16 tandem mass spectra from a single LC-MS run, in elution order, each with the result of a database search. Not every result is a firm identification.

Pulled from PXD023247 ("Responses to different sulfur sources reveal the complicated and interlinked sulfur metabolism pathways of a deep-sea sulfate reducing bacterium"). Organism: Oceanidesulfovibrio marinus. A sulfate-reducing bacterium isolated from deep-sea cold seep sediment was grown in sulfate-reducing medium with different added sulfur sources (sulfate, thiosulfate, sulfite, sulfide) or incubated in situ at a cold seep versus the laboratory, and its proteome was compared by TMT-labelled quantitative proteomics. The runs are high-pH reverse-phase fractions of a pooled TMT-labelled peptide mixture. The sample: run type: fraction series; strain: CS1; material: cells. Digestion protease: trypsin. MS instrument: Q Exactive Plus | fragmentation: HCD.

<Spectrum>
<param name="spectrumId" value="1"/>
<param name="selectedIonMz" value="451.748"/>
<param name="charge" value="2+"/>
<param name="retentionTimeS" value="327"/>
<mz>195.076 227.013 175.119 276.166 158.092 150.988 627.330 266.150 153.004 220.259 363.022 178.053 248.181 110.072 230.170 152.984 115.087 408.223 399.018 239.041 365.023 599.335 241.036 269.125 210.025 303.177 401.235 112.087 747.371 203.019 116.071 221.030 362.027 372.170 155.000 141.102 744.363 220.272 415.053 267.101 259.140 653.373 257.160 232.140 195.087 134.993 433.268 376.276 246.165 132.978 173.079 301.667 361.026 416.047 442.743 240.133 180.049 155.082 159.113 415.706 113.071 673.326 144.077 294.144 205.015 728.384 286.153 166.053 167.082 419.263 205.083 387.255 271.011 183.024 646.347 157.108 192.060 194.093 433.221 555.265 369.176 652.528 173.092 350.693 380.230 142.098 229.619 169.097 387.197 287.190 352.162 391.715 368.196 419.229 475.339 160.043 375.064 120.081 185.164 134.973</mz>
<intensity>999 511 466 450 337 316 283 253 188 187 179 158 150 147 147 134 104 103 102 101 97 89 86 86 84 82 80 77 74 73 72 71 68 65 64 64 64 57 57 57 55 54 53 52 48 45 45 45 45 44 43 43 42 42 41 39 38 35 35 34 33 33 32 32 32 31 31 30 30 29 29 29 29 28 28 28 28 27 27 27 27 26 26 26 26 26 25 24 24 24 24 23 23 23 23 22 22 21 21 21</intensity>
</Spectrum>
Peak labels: {"175.119": "y1", "276.166": "y2", "158.092": "y1-NH3", "627.330": "b5", "230.170": "cleaved tag", "599.335": "a5", "401.235": "b3", "112.087": "Imm-R-NH3", "259.140": "y2-NH3", "442.743": "parent-H2O^2", "728.384": "b6", "157.108": "y1-H2O", "387.197": "y3-H2O", "287.190": "b1"}
Potential peptides:
1. (tmt)-GGGPETR (very low)
Observed mass: 901.481 Da

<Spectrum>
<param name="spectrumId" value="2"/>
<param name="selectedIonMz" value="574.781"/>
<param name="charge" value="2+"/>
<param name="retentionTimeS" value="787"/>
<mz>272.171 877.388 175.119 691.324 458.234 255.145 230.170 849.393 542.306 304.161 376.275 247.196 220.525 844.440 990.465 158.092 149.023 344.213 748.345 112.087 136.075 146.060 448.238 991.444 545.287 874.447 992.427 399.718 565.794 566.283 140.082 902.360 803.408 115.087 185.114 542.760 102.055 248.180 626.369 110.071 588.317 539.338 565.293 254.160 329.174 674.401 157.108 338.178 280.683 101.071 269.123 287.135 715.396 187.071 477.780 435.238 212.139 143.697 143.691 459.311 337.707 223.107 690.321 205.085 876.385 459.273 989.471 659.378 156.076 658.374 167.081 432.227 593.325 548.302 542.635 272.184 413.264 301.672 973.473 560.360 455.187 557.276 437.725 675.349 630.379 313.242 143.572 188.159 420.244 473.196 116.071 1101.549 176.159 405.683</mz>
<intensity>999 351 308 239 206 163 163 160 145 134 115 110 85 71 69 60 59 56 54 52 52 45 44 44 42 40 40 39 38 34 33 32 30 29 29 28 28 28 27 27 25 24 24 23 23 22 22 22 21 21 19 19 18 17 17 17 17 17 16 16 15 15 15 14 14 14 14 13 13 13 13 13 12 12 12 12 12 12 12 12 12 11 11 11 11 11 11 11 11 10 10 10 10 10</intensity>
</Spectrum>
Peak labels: none
Potential peptides: no peptide assigned
Observed mass: 1147.547 Da

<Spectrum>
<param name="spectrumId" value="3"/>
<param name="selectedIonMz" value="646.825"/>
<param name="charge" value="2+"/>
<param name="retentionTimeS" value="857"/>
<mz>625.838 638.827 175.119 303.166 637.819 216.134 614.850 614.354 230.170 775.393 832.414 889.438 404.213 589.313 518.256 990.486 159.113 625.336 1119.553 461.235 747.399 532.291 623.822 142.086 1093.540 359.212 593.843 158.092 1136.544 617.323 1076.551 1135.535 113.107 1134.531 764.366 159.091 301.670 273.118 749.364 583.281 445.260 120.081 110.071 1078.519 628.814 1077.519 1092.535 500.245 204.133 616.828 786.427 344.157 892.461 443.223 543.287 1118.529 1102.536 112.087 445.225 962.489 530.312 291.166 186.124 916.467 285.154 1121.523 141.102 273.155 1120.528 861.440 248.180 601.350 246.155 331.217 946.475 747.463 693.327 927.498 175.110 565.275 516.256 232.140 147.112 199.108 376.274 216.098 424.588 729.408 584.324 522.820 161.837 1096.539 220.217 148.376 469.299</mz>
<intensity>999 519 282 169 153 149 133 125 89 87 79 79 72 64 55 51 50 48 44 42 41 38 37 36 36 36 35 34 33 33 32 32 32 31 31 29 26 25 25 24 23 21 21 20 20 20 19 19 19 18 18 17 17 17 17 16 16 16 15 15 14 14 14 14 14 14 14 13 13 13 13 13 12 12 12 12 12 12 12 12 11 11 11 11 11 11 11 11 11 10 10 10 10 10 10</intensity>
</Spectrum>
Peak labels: none
Potential peptides: no peptide assigned
Observed mass: 1291.635 Da

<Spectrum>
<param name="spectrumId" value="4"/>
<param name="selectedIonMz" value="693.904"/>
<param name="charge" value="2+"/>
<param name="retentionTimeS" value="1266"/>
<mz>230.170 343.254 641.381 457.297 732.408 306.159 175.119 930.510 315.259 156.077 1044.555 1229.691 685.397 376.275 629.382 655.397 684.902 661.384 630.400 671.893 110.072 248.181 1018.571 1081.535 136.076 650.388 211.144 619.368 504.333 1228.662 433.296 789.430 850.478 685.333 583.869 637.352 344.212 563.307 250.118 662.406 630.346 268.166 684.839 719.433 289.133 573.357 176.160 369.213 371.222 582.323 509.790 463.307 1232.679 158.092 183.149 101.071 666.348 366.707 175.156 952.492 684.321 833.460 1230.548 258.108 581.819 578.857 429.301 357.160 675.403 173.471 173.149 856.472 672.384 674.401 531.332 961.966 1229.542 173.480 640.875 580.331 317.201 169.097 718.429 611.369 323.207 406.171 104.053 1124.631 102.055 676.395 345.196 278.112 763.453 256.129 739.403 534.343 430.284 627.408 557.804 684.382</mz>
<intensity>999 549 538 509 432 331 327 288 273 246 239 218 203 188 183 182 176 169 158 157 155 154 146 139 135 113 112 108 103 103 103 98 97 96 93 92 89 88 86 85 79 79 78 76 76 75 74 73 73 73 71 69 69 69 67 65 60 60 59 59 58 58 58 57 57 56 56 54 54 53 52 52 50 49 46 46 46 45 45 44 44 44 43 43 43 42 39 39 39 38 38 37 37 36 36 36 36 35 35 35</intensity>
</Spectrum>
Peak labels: {"230.170": "cleaved tag", "343.254": "b1", "641.381": "b8^2", "457.297": "b2", "732.408": "y5", "930.510": "y7", "315.259": "a1", "1044.555": "y8", "655.397": "b4", "684.902": "parent-H2O^2", "583.869": "b7^2", "366.707": "y5^2", "833.460": "y6", "429.301": "a2", "256.129": "int(TPG)"}
Potential peptides:
1. (tmt)-INPTPGK(tmt)DS (moderate)
Observed mass: 1385.793 Da

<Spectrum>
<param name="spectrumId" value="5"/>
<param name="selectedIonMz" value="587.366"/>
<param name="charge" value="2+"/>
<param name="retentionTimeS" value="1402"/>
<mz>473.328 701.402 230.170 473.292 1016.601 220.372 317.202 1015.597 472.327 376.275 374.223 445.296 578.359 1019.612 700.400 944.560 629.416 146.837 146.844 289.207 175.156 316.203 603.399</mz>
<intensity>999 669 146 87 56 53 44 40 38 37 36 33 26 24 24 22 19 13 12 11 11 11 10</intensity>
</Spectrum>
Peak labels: {"473.328": "y2", "701.402": "b5", "230.170": "cleaved tag", "473.292": "b3", "317.202": "b1", "376.275": "y1", "374.223": "b2", "445.296": "a3", "578.359": "parent-H2O^2", "289.207": "a1"}
Potential peptides:
1. (tmt)-SGVIDPK(tmt) (moderate)
Observed mass: 1172.717 Da

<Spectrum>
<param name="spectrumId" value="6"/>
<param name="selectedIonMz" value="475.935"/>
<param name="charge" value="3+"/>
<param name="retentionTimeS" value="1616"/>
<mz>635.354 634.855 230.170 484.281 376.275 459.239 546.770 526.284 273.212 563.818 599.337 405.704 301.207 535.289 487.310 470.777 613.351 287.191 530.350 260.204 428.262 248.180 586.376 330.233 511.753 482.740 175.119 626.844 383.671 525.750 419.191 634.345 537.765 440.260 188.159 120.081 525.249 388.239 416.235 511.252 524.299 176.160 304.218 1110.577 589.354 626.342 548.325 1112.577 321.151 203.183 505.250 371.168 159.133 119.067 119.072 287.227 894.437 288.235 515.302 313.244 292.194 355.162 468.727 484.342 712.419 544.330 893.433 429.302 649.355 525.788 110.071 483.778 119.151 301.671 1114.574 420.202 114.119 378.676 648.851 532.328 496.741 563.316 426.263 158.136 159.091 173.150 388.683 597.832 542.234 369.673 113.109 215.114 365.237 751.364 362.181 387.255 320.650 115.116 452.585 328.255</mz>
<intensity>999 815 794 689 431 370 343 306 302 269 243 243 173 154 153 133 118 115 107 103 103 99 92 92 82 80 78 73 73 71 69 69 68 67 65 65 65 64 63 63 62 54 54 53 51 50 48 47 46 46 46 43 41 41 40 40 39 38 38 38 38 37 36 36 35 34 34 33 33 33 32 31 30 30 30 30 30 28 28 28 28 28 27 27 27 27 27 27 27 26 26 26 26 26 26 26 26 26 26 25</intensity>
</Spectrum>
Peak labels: none
Potential peptides: unknown
Observed mass: 1424.783 Da

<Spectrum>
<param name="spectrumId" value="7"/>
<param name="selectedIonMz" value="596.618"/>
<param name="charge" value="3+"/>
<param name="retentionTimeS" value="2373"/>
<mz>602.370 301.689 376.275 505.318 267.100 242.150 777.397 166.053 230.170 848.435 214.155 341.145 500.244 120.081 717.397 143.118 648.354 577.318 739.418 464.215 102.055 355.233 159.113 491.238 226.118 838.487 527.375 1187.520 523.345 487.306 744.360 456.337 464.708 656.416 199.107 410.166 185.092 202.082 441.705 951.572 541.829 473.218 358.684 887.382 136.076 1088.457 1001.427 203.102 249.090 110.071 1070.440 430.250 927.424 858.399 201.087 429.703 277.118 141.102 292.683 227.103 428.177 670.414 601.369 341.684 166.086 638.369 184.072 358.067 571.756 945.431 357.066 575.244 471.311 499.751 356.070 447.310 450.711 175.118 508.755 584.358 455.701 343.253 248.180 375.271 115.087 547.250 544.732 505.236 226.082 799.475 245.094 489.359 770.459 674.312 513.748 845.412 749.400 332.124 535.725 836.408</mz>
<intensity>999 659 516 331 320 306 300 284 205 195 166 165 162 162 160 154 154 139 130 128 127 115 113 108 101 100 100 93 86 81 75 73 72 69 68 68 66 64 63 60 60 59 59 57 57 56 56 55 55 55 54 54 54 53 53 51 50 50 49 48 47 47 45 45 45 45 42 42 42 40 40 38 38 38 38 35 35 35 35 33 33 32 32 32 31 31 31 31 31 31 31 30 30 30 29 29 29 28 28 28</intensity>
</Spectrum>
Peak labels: none
Potential peptides: no reliable match
Observed mass: 1786.832 Da

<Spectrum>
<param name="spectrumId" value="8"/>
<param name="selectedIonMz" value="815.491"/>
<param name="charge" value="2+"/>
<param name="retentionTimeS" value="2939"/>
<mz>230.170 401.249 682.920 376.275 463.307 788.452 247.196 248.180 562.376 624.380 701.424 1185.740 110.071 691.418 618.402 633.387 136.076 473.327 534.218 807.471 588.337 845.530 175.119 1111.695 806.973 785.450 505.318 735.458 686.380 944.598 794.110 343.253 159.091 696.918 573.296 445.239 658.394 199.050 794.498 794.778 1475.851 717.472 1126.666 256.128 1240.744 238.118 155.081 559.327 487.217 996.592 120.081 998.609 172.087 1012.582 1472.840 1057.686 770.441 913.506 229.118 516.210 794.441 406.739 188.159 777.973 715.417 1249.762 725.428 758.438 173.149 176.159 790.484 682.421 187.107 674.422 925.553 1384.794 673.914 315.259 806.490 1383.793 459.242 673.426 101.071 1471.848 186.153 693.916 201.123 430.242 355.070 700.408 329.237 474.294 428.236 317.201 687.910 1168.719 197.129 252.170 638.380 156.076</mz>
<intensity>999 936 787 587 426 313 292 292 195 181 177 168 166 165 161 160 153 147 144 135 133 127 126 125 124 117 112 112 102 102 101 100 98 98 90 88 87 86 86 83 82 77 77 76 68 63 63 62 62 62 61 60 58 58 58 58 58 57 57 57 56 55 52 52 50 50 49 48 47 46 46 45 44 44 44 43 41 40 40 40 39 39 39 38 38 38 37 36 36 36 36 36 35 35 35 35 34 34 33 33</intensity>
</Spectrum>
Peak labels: {"230.170": "cleaved tag", "376.275": "y1", "618.402": "y3", "807.471": "parent-NH3^2 isotope", "845.530": "y5", "806.973": "parent-NH3^2", "785.450": "b4", "505.318": "y2", "159.091": "Imm-W", "1012.582": "b6", "715.417": "y4-NH3", "806.490": "parent-H2O^2", "101.071": "Imm-Q"}
Potential peptides:
1. (tmt)-QWQLLNIEK(tmt) (very low)
Observed mass: 1628.967 Da

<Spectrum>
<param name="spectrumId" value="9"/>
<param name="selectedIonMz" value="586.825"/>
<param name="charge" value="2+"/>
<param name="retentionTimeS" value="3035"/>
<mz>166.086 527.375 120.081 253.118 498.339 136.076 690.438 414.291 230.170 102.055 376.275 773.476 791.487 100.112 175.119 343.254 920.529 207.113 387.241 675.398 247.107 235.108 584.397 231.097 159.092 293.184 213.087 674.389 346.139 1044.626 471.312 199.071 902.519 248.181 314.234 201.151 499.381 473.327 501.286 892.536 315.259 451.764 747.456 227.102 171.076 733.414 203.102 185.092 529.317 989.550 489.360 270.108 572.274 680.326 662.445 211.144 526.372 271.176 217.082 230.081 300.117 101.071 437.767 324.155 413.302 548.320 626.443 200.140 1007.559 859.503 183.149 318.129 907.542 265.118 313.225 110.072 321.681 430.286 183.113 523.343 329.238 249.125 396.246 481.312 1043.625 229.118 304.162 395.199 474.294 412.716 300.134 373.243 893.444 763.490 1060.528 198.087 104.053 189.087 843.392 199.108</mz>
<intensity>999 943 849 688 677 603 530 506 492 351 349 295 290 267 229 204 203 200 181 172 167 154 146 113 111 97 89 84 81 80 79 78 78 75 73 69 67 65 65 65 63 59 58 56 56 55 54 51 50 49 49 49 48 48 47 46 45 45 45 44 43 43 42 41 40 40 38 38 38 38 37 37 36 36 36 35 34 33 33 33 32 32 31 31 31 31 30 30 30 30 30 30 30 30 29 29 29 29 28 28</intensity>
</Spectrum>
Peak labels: none
Potential peptides: no peptide assigned
Observed mass: 1171.635 Da

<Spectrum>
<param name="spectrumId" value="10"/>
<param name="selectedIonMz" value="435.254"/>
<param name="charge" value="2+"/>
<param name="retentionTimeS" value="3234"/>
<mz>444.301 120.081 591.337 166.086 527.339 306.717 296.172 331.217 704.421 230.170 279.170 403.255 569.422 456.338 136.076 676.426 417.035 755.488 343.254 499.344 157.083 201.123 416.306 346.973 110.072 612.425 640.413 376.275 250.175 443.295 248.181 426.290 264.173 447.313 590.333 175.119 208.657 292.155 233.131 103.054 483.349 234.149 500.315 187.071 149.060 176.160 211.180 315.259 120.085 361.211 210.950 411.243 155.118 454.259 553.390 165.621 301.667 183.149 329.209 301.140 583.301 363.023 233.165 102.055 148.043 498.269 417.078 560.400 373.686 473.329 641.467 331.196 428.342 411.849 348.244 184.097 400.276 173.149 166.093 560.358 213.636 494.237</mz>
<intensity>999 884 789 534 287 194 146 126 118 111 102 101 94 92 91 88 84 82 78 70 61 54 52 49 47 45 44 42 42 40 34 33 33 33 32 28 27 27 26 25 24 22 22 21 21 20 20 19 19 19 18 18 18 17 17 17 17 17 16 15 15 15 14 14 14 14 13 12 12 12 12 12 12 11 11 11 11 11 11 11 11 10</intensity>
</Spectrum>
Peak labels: none
Potential peptides: not identified
Observed mass: 868.493 Da

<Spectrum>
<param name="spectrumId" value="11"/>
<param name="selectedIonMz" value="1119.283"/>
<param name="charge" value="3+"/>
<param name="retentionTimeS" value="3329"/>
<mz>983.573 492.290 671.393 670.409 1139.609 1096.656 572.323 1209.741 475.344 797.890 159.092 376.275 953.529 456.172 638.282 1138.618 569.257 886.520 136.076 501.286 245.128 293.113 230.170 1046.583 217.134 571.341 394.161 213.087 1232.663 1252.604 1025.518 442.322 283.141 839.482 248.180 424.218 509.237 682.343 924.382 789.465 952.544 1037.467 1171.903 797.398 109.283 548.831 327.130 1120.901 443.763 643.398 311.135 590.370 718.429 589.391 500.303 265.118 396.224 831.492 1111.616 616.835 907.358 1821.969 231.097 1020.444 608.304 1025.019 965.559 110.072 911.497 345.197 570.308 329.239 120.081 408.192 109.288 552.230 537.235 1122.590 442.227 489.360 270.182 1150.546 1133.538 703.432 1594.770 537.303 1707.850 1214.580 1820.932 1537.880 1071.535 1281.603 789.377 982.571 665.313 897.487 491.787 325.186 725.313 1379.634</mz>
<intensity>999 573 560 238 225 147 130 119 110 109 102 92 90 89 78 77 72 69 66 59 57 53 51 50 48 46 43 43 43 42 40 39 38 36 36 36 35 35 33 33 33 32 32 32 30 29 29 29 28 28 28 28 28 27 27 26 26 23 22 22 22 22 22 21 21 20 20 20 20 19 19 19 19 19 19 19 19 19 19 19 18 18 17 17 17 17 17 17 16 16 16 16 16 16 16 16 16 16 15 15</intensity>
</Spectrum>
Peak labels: {"983.573": "y7", "492.290": "y7^2", "670.409": "b5", "1096.656": "y8", "1209.741": "y9", "475.344": "y2", "159.092": "Imm-W", "376.275": "y1", "456.172": "int(PDNE)", "1138.618": "b9", "569.257": "int(PDNEL)", "886.520": "y6", "230.170": "cleaved tag", "571.341": "b4", "213.087": "int(PD)", "283.141": "int(PAN)", "509.237": "int(PPAQD)", "682.343": "int(PDNELI)", "789.465": "y5", "952.544": "b8", "548.831": "y8^2", "327.130": "int(PDN)", "443.763": "y6^2", "590.370": "y3", "718.429": "y4", "500.303": "b3", "608.304": "int(PPAQDV)", "965.559": "y7-H2O", "270.182": "int(VAV)"}
Potential peptides:
1. (tmt)-NGVAVPANWPDNELIGNGVIIPPAQDVK(tmt) (very high)
Chemical formula: C146[13C]8H245N37[15N]2O44; Bond coverage: 14 of 27; Observed mass: 3354.827 Da

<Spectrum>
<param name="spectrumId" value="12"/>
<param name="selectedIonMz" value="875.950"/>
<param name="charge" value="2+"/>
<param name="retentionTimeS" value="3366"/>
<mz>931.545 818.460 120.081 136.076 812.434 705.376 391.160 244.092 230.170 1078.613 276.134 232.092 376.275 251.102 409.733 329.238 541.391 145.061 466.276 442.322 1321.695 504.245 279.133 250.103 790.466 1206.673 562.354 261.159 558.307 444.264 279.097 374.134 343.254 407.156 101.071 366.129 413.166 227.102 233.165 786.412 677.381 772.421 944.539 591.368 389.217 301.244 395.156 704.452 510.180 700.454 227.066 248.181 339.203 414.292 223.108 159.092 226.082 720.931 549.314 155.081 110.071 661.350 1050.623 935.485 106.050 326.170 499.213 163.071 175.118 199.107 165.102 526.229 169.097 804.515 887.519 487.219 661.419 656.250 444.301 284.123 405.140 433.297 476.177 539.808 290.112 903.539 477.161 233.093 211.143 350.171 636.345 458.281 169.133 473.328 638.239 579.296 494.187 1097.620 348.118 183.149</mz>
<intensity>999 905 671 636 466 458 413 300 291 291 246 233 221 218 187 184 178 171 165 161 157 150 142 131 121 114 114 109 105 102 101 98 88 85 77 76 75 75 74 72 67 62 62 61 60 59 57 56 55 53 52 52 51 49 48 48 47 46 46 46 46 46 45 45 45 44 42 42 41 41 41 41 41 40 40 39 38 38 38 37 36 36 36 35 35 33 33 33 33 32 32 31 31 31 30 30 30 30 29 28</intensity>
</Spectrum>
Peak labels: none
Potential peptides: no peptide assigned
Observed mass: 1749.885 Da

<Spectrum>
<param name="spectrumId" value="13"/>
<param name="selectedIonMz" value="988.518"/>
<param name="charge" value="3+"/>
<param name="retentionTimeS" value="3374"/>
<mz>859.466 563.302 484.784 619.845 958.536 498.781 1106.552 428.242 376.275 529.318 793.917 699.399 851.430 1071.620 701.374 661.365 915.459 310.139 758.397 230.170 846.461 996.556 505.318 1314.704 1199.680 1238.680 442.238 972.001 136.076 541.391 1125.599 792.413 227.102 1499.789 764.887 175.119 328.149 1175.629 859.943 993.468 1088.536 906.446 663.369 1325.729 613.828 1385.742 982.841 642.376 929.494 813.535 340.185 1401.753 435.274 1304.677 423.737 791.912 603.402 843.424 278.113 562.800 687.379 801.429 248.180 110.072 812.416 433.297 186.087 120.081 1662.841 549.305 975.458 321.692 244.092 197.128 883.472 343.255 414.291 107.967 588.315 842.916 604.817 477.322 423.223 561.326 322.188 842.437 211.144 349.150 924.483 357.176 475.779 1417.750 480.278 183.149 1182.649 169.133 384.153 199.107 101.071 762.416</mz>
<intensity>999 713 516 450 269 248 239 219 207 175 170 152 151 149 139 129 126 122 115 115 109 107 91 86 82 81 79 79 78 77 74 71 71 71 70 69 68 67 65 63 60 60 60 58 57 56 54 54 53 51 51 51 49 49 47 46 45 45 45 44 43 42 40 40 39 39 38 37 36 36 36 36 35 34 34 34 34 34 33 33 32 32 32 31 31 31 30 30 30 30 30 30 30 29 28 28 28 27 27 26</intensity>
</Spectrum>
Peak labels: {"859.466": "y7", "958.536": "y8", "1071.620": "y9", "661.365": "y5", "310.139": "int(TPE-H2O)", "230.170": "cleaved tag", "1314.704": "y11", "1199.680": "y10", "136.076": "Imm-Y", "1499.789": "y13", "175.119": "y1", "328.149": "int(TPE)", "1385.742": "y12", "982.841": "parent-NH3^3", "340.185": "int(PEL)", "435.274": "y3", "120.081": "Imm-F", "1662.841": "y14", "343.255": "b1", "414.291": "b2", "322.188": "y2", "842.437": "y7-NH3", "349.150": "int(YNA)", "357.176": "int(DQL)", "1182.649": "y10-NH3", "101.071": "Imm-Q", "762.416": "y6"}
Potential peptides:
1. (tmt)-IANGDM(ox)VIELYNADQLVPTPELFR (very high)
Chemical formula: C130[13C]4H212N31[15N]O41S; Bond coverage: 15 of 23; Observed mass: 2962.532 Da

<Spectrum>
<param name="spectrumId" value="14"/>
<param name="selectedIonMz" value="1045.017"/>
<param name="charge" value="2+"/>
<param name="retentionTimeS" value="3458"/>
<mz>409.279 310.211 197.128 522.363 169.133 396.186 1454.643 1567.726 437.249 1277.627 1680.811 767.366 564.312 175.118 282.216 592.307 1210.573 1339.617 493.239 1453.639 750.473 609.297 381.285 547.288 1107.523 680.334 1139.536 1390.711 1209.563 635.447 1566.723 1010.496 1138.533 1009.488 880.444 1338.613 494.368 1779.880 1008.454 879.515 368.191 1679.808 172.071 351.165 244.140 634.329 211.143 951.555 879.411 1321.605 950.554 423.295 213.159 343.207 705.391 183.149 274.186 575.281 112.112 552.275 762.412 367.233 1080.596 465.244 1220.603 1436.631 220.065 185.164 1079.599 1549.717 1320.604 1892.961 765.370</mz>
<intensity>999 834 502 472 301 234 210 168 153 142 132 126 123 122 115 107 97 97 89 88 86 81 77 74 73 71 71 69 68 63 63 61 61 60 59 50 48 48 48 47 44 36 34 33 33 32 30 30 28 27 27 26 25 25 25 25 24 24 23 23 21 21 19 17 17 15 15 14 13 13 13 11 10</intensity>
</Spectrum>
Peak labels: none
Potential peptides: unknown
Observed mass: 2088.019 Da

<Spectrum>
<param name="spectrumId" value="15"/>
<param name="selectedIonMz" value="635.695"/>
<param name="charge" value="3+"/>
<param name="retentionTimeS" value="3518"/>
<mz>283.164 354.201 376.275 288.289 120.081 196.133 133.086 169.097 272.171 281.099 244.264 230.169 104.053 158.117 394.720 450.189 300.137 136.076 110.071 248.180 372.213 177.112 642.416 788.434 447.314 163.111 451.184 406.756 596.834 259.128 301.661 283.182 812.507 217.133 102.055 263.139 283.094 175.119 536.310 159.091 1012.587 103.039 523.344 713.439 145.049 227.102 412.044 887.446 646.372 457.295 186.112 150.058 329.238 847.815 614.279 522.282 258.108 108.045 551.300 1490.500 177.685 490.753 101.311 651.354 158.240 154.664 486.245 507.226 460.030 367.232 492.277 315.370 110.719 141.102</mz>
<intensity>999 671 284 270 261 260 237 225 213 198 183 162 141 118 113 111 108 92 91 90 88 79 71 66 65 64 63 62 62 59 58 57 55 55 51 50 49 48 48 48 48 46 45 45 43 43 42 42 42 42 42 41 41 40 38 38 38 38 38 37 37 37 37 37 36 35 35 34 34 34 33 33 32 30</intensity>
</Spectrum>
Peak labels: none
Potential peptides: unidentified
Observed mass: 1904.063 Da

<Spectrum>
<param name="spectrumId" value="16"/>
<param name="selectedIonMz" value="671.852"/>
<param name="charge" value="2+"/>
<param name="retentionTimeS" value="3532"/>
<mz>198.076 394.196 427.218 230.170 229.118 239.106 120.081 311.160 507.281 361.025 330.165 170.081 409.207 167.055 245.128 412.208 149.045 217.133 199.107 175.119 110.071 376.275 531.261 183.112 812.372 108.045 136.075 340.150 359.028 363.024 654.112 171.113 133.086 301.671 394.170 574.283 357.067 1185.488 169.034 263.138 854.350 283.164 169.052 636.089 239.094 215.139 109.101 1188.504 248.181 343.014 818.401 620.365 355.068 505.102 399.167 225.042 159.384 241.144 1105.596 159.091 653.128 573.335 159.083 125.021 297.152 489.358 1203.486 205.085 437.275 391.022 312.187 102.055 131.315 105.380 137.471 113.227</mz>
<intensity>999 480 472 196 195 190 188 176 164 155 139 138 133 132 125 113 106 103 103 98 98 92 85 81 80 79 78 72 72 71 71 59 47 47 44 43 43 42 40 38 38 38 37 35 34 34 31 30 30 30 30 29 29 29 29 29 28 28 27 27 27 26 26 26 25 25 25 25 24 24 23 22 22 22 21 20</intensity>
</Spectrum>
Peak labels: none
Potential peptides: no peptide assigned
Observed mass: 1341.689 Da